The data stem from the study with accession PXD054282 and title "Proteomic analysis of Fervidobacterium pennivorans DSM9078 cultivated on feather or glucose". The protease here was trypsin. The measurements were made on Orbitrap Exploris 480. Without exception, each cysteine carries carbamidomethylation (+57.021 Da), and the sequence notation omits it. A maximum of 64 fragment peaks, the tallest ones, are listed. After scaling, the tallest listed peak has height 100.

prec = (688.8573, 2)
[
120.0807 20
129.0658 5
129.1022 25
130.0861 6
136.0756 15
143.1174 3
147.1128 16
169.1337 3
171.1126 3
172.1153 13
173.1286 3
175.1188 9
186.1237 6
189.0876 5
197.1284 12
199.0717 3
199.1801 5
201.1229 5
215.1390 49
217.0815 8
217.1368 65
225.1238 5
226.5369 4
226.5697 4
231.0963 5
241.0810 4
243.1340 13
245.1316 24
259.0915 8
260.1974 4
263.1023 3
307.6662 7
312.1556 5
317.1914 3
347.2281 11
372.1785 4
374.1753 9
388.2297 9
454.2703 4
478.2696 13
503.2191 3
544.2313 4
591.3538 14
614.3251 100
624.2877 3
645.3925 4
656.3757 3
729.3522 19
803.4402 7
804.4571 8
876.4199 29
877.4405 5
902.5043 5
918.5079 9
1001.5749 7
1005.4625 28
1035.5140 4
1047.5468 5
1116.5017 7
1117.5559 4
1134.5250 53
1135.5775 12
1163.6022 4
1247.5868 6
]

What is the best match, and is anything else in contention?
EISENNVIMSIK (confidence 0.99)

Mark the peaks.
- y1-H2O, 129.1022
- y1-NH3, 130.0861
- y1, 147.1128
- a2, 215.1390
- b2-H2O, 225.1238
- b2, 243.1340
- y2, 260.1974
- b3-H2O, 312.1556
- y3, 347.2281
- y4, 478.2696
- y5, 591.3538
- y7, 804.4571
- y8, 918.5079
- y9, 1047.5468
- y10-NH3, 1117.5559
Probable second peptide in the scan: MLEEFDPEAAAR, charge 2, m/z 689.82; its peaks: y1 175.1188, b2 245.1316, y3 317.1914, b3 374.1753, y4 388.2297, b4 503.2191, y6 614.3251, y7 729.3522, y8 876.4199, y9 1005.4625, y11 1247.5868